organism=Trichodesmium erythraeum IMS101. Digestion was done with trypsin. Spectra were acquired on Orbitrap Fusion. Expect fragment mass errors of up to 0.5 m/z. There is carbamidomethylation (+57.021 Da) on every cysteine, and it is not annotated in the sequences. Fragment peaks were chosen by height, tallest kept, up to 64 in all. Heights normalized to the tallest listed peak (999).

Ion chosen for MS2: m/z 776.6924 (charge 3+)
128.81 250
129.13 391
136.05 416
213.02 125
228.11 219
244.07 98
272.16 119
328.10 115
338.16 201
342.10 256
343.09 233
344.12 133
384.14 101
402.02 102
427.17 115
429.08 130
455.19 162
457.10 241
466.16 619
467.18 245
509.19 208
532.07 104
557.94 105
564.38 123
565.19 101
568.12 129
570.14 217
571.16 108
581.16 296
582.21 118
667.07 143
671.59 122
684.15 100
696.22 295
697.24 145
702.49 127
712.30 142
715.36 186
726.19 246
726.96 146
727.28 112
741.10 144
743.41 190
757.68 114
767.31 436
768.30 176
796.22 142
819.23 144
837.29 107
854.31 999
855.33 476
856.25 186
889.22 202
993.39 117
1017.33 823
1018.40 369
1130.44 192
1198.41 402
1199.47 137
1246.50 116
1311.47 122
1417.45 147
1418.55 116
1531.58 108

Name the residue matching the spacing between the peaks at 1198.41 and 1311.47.
The spacing of 113.06 matches leucine or isoleucine (L/I), whose residue mass is 113.08.

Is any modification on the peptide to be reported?
None to report.

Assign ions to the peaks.
466.16	y3 +YRK
581.16	y4 +D
696.22	y5 +D
767.31	y6 +A
384.14	y6^2
854.31	y7 +S
1017.33	y8 +Y
509.19	y8^2
1130.44	y9 +I
1417.45	y12 +GDD
1531.58	y13 +N
993.39	y17^2
228.11	b2 +VK
684.15	b6
1198.41	b11
1311.47	b12 +I
129.13	y1-H2O
837.29	y7-NH3
136.05	immonium Y
467.18	y3 isotope
582.21	y4 isotope
697.24	y5 isotope
768.30	y6 isotope
855.33	y7 isotope
1018.40	y8 isotope
1199.47	b11 isotope
1418.55	y12 isotope

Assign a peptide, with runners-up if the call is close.
VKDPDELNGDDIYSADDYRK, confident

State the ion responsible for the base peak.
The signal at m/z 854.31 is annotated y7: the last 7 residues (SADDYRK), charge 1+.